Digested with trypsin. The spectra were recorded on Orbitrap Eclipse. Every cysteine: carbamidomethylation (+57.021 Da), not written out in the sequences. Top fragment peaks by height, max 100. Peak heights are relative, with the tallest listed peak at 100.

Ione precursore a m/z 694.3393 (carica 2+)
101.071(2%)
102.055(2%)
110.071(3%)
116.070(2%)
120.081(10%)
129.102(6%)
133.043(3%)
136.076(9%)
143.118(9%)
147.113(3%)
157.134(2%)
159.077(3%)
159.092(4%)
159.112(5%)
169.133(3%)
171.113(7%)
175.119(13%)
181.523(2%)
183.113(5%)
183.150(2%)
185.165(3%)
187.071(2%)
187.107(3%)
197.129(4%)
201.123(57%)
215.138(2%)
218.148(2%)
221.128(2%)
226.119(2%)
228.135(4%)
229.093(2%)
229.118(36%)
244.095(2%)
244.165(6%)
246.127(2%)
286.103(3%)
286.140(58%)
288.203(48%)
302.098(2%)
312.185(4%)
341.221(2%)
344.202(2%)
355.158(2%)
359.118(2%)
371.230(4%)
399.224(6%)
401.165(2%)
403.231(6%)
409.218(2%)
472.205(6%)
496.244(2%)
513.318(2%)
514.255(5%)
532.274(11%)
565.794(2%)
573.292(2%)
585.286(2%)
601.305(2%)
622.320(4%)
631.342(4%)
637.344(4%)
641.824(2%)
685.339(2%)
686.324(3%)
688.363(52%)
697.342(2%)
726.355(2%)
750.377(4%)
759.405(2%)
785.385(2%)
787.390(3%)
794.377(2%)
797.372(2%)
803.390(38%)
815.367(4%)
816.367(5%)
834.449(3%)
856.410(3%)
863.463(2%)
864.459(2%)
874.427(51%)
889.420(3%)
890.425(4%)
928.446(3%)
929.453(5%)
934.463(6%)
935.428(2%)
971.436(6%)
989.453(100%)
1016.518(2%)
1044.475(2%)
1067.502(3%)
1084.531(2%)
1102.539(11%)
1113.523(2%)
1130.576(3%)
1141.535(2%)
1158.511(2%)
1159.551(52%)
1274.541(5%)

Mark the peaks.
- y9+, 989.453
- b3+, 286.140
- a2+, 201.123
- y11+, 1159.551
- y6+, 688.363
- y8+, 874.427
- y2+, 288.203
- y7+, 803.390
- b2+, 229.118
- y1+, 175.119
- y4+, 532.274
- y10+, 1102.539
- internal-LG-CO, 143.118
- internal-LG, 171.113
- y3+, 403.231
- b4+, 399.224
- y9-H2O+, 971.436
- b5+, 514.255
- y5+, 631.342
- a4+, 371.230
- internal-DA-CO, 159.077
- b9+, 856.410
- internal-DGVE, 401.165
- internal-DAD, 302.098
- internal-DA, 187.071
- immonium E, 102.055
- internal-DADG, 359.118
- y10-H2O+, 1084.531
- y7-H2O+, 785.385
- precursor-H2O++, 685.339
- internal-ADG, 244.095
- b5-H2O+, 496.244
- b6+, 585.286

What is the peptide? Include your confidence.
DLGLDADGVEDIR (99%)

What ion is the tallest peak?
It is y9+ at m/z 989.453: the last 9 residues (DADGVEDIR), charge 1+.

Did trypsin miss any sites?
Missed sites: 0.